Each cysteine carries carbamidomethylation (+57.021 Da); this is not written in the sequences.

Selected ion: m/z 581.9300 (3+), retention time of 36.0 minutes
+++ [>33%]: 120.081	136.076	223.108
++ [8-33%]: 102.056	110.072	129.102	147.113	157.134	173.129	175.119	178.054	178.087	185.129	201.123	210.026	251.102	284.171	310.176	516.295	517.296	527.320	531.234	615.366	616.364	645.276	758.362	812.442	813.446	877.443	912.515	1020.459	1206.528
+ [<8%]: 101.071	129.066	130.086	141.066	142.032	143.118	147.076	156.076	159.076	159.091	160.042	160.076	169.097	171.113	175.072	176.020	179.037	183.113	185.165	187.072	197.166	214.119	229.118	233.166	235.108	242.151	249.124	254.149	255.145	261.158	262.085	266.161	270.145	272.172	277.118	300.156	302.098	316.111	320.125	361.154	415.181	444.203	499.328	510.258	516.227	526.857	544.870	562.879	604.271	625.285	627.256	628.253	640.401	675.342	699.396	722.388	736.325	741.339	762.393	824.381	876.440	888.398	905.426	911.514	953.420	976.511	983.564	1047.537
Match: SYSSLGEDFLNSCHK
Probability: 90%
Calculated monoisotopic mass: 1742.7570 Da | Mass error: +6.4 ppm | Cleavages seen: 10 of 14
Fragment matches:
- E immonium, 102.056
- H immonium, 110.072
- F immonium, 120.081
- y1-H2O, 129.102
- y1-NH3, 130.086
- Y immonium, 136.076
- internal LG-CO, 143.118
- internal SS-CO, 147.076
- y1, 147.113
- internal GE-CO, 159.076
- internal LG, 171.113
- internal SL-CO, 173.129
- internal SS, 175.072
- internal SL-H2O, 183.113
- internal GE, 187.072
- internal SL, 201.123
- a2, 223.108
- internal FL-CO, 233.166
- b2, 251.102
- internal FL, 261.158
- y2-H2O, 266.161
- y2, 284.171
- internal LGE, 300.156
- internal GED, 302.098
- b3-H2O, 320.125
- internal LGED, 415.181
- y3, 444.203
- y4, 531.234
- y5-NH3, 628.253
- y5, 645.276
- y6-NH3, 741.339
- y6, 758.362
- y7-NH3, 888.398
- y7, 905.426
- y8, 1020.459
- y10, 1206.528

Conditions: The sample under study is from Homo sapiens. Conditions of this sample: material: ejaculated spermatozoa. The digestion used trypsin. The fragmentation method was HCD.